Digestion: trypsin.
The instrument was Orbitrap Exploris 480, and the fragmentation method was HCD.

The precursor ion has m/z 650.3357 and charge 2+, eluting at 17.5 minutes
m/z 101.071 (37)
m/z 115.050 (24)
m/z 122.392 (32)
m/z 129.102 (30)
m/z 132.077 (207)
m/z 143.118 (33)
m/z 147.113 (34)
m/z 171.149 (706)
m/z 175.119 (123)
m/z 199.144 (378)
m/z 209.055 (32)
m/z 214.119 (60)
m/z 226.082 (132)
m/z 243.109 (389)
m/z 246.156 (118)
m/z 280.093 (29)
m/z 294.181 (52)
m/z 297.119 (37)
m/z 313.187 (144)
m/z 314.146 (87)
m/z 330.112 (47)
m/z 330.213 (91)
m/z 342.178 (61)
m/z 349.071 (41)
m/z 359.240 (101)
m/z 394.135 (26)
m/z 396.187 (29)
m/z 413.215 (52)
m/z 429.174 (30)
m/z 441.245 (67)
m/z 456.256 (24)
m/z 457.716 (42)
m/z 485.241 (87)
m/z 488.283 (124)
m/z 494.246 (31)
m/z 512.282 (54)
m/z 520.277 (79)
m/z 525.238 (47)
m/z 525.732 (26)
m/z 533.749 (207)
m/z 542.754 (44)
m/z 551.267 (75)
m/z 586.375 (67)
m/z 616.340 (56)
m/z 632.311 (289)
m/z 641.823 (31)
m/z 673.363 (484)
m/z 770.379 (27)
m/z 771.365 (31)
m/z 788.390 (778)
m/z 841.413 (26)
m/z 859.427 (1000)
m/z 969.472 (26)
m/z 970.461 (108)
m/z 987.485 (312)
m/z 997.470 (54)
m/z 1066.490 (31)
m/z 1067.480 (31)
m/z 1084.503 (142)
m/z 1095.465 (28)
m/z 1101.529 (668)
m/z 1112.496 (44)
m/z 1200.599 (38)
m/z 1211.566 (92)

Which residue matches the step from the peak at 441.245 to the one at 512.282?
A residue mass of 71.037, that of alanine (A), matches the observed gap of 71.037.

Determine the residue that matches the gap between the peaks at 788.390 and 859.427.
The step is 71.037; alanine (A) has residue mass 71.037 and matches it.

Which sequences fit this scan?
1) VVNQADGQELAR (near certain, 99%)

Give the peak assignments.
859.427 (y(8)), 788.390 (y(7)), 171.149 (a(2)), 1101.529 (y(10)), 673.363 (y(6)), 243.109 (internal NQ), 199.144 (b(2)), 987.485 (y(9)), 313.187 (b(3)), 1084.503 (y(10)-NH3), 488.283 (y(4)), 175.119 (y(1)), 246.156 (y(2)), 970.461 (y(9)-NH3), 359.240 (y(3)), 314.146 (internal NQA), 485.241 (y(9)-H2O 2+), 551.267 (y(10) 2+), 441.245 (b(4)), 342.178 (internal VNQ), 214.119 (internal VN), 616.340 (y(5)), 512.282 (b(5)), 413.215 (internal VNQA), 542.754 (y(10)-NH3 2+), 1200.599 (y(11)), 101.071 (imm Q), 494.246 (y(9) 2+), 771.365 (y(7)-NH3), 641.823 (precursor-NH3 2+), 429.174 (internal NQAD), 770.379 (y(7)-H2O), 841.413 (y(8)-H2O), 969.472 (y(9)-H2O)

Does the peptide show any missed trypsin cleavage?
None.

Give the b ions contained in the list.
b2, b3, b4 and b5.

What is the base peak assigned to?
Ion y(8) is the peak at m/z 859.427: the last 8 residues (ADGQELAR), charge 1+.

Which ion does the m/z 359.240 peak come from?
The m/z 359.240 peak is y(3), meaning the last 3 residues (LAR), charge 1+.